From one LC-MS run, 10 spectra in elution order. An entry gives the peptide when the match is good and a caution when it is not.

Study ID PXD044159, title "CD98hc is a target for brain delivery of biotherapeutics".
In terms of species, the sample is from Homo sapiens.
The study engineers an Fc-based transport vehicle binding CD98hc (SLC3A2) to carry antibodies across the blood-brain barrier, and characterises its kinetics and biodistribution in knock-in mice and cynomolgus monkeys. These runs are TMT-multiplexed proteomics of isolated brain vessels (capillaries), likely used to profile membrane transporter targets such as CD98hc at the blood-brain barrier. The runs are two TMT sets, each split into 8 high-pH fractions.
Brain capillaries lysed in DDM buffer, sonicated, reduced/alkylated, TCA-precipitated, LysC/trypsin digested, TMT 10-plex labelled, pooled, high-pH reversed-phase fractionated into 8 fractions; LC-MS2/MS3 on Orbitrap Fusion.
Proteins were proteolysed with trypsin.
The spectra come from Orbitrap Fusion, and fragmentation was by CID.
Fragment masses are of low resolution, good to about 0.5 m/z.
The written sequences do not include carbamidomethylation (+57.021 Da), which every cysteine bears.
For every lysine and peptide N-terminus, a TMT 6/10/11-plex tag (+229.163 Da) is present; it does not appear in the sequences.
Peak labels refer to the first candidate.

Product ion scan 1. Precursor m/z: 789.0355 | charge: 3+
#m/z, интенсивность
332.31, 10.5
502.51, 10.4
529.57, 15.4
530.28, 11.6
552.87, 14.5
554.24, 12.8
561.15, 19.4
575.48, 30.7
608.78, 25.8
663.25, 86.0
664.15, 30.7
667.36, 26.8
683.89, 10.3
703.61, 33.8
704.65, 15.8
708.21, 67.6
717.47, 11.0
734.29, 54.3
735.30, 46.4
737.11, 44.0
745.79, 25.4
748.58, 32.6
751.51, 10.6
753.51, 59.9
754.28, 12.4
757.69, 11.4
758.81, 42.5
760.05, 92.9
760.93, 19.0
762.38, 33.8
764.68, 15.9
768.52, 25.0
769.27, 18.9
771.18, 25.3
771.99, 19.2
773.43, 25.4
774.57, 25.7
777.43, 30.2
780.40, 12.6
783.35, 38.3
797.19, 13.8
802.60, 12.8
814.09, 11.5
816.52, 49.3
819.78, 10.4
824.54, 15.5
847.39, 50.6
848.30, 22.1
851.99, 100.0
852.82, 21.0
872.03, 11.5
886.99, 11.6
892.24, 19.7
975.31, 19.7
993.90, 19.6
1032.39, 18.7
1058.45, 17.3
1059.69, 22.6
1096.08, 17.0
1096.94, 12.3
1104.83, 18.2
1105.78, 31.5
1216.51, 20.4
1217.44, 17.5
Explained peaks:
y6	663.25
y6++	332.31
y7	734.29
y8	847.39
y9	975.31
y10	1032.39
y12	1216.51
y12++	608.78
y15++	819.78
b7++	575.48
b9++	667.36
b11++	760.05
b12++	816.52
b13++	851.99
b18++	1096.08
p-H2O+++	783.35
y6 isotope	664.15
y8 isotope	848.30
y12 isotope	1217.44
Putative peptide: RPNMCTCPSGQIAPSCGSR
Chance of being right: 0.90
Error: +3.7 ppm

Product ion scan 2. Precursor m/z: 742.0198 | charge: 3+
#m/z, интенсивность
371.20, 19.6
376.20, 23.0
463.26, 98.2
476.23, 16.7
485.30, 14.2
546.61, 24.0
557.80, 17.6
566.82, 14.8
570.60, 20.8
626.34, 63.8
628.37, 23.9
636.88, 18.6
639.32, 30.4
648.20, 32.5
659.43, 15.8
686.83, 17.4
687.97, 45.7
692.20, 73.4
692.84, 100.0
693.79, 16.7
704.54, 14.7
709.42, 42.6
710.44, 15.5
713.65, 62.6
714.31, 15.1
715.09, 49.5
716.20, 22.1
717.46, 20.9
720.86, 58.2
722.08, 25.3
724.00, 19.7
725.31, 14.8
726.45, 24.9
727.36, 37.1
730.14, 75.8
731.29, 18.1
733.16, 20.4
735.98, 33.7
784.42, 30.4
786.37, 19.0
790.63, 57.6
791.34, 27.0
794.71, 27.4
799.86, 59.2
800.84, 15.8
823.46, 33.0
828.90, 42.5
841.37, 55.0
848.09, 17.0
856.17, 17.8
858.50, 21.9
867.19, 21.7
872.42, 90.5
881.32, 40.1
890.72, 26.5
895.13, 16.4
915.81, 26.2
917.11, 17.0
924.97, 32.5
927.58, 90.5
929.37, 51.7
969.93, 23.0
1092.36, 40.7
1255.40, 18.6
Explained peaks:
y11	1092.36
y12	1255.40
b4	784.42
b10++	686.83
b14++	917.11
a3 or b9-H2O++	628.37
Putative peptide: RRNQAIYAAVDDDDDDAA via the M+1 peak
Chance of being right: 0.30

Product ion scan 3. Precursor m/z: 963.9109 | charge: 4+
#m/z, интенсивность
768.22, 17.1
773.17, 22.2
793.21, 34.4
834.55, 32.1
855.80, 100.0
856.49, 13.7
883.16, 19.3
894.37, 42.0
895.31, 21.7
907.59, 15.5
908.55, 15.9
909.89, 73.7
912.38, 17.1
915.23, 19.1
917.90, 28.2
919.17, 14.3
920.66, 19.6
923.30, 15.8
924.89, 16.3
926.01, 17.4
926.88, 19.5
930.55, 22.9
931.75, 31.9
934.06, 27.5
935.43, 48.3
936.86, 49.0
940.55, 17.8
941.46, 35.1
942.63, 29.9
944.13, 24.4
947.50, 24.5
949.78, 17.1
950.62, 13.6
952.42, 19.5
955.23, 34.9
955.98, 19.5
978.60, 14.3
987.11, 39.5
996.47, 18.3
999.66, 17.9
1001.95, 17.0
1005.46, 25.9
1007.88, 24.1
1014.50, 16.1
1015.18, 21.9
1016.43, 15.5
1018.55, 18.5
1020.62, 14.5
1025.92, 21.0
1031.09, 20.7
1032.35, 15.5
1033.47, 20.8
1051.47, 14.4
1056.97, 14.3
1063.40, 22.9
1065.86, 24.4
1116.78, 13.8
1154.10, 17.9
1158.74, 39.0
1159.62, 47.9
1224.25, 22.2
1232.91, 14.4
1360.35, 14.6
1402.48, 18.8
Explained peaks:
y7	793.21
y8	894.37
b18++	1158.74
b21++	1360.35
y8 isotope	895.31
Putative peptide: GQWGFPSCRPCVCNGHADECNTHTGACLGCR via the M+2 peak
Chance of being right: 0.45
Lower-ranked matches: GQWGFPSCRPCVCN(deam)GHADECNTHTGACLGCR via the M+1 peak (0.10)
Either deamidation, or the instrument picked a heavier isotope.

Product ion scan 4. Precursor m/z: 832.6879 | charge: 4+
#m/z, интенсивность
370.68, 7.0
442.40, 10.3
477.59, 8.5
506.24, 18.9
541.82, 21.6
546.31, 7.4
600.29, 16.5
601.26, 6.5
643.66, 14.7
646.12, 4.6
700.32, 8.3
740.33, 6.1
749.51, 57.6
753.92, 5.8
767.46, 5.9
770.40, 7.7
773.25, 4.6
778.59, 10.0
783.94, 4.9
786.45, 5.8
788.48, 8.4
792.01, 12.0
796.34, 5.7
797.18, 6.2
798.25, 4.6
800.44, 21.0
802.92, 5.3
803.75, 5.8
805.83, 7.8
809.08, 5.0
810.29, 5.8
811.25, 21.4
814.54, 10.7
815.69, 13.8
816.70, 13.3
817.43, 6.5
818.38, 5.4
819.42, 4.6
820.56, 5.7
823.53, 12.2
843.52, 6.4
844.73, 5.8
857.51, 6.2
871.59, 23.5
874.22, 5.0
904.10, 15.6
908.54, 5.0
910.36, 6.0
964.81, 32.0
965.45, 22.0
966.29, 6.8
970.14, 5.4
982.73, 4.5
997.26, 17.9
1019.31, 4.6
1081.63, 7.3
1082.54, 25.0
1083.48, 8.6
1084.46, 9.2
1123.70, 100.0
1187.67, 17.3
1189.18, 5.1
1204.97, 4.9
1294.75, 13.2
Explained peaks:
y5	740.33
y5++	370.68
y18++	908.54
y19++	964.81
y22++	1123.70
y22+++	749.51
y24++	1187.67
b5	600.29
b7	770.40
b8++	442.40
b11	1082.54
b11++	541.82
b14++	700.32
b25++	1189.18
b28++	1294.75
y19+++ or y4	643.66
b5 isotope	601.26
b11 isotope	1083.48
Putative peptide: GANGAP(ox)GIAGAP(ox)GFP(ox)GARGPSGPQGPGGPP(ox)GPK
Chance of being right: 0.30
Lower-ranked matches: GANGAP(ox)GIAGAP(ox)GFP(ox)GARGPSGPQGPGGPPGP(ox)K (0.05)
The peaks do not settle the modification site.

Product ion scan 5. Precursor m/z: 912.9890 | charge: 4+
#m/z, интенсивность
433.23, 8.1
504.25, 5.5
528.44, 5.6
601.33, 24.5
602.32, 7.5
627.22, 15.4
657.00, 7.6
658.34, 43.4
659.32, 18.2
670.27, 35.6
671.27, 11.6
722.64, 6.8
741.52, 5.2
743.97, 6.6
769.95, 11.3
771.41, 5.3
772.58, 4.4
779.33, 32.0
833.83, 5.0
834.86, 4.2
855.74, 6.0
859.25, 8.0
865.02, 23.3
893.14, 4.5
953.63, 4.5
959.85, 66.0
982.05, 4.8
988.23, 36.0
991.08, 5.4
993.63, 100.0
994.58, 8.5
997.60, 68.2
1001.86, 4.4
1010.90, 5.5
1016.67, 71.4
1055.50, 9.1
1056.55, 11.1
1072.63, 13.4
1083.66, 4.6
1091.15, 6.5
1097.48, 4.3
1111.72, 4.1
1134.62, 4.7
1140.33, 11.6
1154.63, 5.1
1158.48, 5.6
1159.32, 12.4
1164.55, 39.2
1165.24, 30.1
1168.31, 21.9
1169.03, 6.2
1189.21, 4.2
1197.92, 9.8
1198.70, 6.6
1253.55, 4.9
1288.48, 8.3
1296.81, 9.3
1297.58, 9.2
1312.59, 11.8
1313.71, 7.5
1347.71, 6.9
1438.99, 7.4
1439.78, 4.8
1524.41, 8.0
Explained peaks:
y2	433.23
y9	1158.48
y11	1312.59
y17++	997.60
y20++	1111.72
y28+++	993.63
b5	670.27
b22++	1168.31
b31+++	1072.63
y9-H2O	1140.33
b20++ or y19++	1055.50
b5 isotope	671.27
y11 isotope	1313.71
Putative peptide: GGVQVPAVDISSSLGGRAVEVQGPSLESGDHGK via the M+1 peak
Chance of being right: 0.35
Lower-ranked matches: GGVQ(deam)VPAVDISSSLGGRAVEVQGPSLESGDHGK (0.10)
Either deamidation, or the instrument picked a heavier isotope.

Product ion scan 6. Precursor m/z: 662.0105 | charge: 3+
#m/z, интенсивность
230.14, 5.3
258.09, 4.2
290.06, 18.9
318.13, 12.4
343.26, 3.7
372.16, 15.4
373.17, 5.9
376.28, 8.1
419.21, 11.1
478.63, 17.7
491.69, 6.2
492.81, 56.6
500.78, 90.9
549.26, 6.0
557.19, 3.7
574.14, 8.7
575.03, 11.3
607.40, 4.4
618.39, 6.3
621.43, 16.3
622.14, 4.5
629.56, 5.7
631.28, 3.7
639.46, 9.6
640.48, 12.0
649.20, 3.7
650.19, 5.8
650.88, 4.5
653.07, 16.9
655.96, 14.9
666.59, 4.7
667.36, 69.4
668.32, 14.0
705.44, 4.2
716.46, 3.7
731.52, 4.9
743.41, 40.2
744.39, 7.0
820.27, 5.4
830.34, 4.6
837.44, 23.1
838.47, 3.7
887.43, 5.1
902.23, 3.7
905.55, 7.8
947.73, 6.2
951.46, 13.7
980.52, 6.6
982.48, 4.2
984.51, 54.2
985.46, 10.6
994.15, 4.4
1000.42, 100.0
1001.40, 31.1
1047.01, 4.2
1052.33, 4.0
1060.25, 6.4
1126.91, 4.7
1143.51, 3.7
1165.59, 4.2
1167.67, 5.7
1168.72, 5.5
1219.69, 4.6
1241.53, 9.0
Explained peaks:
y7	743.41
y7++	372.16
y8	830.34
y9	887.43
y10	1000.42
y10++	500.78
y11++	574.14
b5	667.36
b7	837.44
b7++	419.21
b8	984.51
b8++	492.81
b9++	549.26
b11	1241.53
b11++	621.43
b17++	905.55
y10-H2O	982.48
a5	639.46
p-H2O+++	655.96
b5 isotope	668.32
b7 isotope	838.47
b8 isotope	985.46
y10 isotope	1001.40
Putative peptide: GPP(ox)GLP(ox)GFP(ox)GSP(ox)GPMGIR
Chance of being right: 0.25
Lower-ranked matches: GPP(ox)GLP(ox)GFP(ox)GSPGPM(ox)GIR (0.10)
The peaks do not settle the modification site.

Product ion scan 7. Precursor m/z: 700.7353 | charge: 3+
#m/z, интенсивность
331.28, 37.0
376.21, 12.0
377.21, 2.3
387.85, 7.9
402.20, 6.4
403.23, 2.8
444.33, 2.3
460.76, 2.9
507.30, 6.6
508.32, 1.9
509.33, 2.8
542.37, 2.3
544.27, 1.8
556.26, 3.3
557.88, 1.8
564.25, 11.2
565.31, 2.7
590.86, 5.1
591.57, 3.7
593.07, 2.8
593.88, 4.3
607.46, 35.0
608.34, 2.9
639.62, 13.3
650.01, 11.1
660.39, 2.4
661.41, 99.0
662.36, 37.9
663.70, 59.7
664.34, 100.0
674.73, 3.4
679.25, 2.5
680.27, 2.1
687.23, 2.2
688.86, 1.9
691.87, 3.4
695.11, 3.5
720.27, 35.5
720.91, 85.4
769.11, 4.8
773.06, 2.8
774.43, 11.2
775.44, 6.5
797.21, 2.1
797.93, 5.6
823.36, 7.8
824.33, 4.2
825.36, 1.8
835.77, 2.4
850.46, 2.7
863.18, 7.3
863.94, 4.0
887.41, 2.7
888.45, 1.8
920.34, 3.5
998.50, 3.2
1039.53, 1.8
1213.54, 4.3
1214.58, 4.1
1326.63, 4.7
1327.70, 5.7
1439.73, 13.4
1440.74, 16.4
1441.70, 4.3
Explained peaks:
y1	376.21
y2	507.30
y3	564.25
y4	661.41
y4++	331.28
y5	774.43
y5++	387.85
y6	887.41
y6++	444.33
y8++	542.37
y9++	590.86
y10++	639.62
y13++	773.06
b2	402.20
b4	556.26
b7	823.36
b8	920.34
b8++	460.76
b9++	509.33
b11	1213.54
b11++	607.46
b12	1326.63
b12++	664.34
b13	1439.73
b13++	720.91
b14++	769.11
y1 isotope	377.21
y2 isotope	508.32
y3 isotope	565.31
y4 isotope	662.36
y5 isotope	775.44
b7 isotope	824.33
y6 isotope	888.45
b11 isotope	1214.58
Putative peptide: GDPGPP(ox)GPPPVILPGMK
Chance of being right: 0.65

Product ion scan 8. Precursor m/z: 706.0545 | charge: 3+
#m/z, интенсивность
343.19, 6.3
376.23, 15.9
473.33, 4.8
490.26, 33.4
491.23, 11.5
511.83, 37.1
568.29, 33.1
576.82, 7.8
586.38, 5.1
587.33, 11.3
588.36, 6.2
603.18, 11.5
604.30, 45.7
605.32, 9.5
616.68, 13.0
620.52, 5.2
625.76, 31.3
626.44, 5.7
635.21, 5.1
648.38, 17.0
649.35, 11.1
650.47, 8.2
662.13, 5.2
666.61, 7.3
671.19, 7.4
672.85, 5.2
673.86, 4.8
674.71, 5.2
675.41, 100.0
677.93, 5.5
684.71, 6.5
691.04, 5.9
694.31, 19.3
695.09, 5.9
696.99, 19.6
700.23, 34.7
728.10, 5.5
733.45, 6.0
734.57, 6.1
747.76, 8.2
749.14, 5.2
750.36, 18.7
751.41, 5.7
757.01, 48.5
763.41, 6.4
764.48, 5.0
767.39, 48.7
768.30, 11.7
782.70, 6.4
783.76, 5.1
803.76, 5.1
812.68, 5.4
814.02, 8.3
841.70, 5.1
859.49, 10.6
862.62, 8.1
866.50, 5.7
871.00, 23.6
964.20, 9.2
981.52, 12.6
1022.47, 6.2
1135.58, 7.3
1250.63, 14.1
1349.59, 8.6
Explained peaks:
y1	376.23
y3	604.30
y4	767.39
y5	866.50
y6	981.52
b1	343.19
b4	648.38
b6	859.49
b7	1022.47
b7++	511.83
b8	1135.58
b8++	568.29
b9	1250.63
b9++	625.76
b10	1349.59
b10++	675.41
b11++	757.01
b13++	871.00
y3-H2O	586.38
y3-NH3	587.33
y4-NH3	750.36
y2 or b2	490.26
y12++ or b12++	814.02
p-H2O+++	700.23
y3 isotope	605.32
y4-NH3 isotope	751.41
y4 isotope	768.30
Putative peptide: IFSAPNYLDVYNNK
Chance of being right: 0.99
Error: +0.5 ppm

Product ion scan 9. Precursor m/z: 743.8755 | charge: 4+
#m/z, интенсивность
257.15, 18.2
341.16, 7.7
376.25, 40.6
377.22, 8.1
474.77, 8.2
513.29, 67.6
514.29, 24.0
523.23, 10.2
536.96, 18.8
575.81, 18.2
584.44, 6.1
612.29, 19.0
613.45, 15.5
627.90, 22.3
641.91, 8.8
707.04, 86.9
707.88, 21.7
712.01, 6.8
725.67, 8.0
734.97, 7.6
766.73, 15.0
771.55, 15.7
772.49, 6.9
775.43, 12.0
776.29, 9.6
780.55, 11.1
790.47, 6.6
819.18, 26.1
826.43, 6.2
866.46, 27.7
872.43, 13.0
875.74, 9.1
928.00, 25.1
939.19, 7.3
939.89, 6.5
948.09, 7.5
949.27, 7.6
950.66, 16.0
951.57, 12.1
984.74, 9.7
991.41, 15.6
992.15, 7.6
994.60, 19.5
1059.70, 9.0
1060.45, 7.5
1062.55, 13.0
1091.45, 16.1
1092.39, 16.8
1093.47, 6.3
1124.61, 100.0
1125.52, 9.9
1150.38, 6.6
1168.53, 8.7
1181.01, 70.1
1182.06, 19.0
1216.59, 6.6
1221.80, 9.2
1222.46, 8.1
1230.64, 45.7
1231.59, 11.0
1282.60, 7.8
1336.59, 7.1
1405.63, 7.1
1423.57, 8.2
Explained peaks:
y1	376.25
y2	513.29
y2++	257.15
y3	612.29
y4	725.67
y7++	536.96
y10++	707.04
y12++	819.18
y13++	875.74
y13+++	584.44
b7	1091.45
b8	1222.46
b10++	712.01
b11++	780.55
b15++	994.60
b17++	1124.61
b18++	1181.01
b19++	1230.64
b20+++	866.46
b11-H2O++	771.55
b19-H2O++	1221.80
y1 isotope	377.22
y2 isotope	514.29
Putative peptide: ICSWSLDMLSHPQ(deam)DSMELVHK
Chance of being right: 0.25
Lower-ranked matches: ICSWSLDMLSHPQDSMELVHK via the M+1 peak (0.05)
Either deamidation, or the instrument picked a heavier isotope.

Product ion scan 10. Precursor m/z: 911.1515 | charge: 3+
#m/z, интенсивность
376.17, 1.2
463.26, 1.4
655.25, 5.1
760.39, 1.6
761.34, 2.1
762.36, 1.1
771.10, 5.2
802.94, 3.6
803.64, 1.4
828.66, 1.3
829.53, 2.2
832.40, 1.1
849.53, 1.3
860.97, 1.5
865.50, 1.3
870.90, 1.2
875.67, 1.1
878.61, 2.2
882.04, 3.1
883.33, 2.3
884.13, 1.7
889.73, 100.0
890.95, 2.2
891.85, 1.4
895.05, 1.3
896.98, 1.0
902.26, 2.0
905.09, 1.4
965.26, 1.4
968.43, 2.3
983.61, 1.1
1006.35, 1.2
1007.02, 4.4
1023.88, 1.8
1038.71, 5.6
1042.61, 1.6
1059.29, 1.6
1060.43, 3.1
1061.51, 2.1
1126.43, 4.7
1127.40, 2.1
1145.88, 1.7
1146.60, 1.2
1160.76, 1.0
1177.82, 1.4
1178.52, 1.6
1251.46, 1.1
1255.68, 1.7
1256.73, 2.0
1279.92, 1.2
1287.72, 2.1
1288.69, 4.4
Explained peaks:
y6	968.43
y8	1287.72
y11++	802.94
y15++	1038.71
b3	655.25
b7	1126.43
b12++	882.04
b7 isotope	1127.40
Putative peptide: FYDNIEDM(ox)IGYRPWPLVK via the M+1 peak
Chance of being right: 0.70